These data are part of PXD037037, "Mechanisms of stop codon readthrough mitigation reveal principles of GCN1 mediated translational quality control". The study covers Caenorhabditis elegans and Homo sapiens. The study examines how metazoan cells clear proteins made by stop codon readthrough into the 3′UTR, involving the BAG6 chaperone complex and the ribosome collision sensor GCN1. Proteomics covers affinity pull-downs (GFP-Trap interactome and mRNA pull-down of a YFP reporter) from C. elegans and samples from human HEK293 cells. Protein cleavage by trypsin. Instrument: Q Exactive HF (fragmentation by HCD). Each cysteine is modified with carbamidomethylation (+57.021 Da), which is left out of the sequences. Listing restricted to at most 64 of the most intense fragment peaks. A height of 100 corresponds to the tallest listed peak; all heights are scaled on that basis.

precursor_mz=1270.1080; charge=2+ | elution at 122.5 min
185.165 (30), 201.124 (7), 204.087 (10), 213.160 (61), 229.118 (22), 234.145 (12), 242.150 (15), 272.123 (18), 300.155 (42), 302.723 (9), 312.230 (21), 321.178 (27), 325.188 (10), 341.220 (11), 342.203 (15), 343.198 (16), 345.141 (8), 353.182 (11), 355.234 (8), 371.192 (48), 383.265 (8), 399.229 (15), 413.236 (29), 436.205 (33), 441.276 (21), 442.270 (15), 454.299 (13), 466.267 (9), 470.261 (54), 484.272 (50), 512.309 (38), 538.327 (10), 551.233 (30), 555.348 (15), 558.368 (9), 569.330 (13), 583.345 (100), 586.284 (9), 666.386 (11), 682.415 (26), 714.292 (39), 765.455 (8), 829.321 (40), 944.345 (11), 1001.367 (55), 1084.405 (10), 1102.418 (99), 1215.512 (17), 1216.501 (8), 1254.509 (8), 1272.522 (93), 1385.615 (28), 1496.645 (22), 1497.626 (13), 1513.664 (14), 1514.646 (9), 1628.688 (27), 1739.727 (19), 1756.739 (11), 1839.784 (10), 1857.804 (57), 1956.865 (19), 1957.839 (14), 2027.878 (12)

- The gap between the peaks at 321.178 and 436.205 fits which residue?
  The separation is 115.027, consistent with aspartate (D) at residue mass 115.027.

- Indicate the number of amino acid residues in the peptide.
  A total of 24 residues.

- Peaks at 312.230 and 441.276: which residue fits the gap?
  Here the gap is 129.046, a match for glutamate (E) with its residue mass of 129.043.

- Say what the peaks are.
  234.145,y2 +SK
321.178,y3 +S
436.205,y4 +D
551.233,y5 +D
714.292,y6 +Y
829.321,y7 +D
944.345,y8 +D
1001.367,y9 +G
1102.418,y10 +T
1215.512,y11 +I
1272.522,y12 +G
1385.615,y13 +L
1513.664,y14 +Q
1628.688,y15 +D
1756.739,y16 +Q
1857.804,y17 +T
1956.865,y18 +V
2027.878,y19 +A
213.160,b2 +VI
312.230,b3 +V
441.276,b4 +E
512.309,b5 +A
583.345,b6 +A
682.415,b7 +V
1084.405,y10-H2O
1254.509,y12-H2O
1496.645,y14-NH3
1739.727,y16-NH3
1839.784,y17-H2O
765.455,b8-H2O
185.165,a2
555.348,a6
201.124,internal VT
229.118,internal VE
242.150,internal QL
272.123,internal EAA
300.155,internal VEA
342.203,internal IVE
343.198,internal AAVT
345.141,internal TQD
371.192,internal VEAA

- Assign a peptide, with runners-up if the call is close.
  1. VIVEAAVTQDQLGITGDDYDDSSK 99%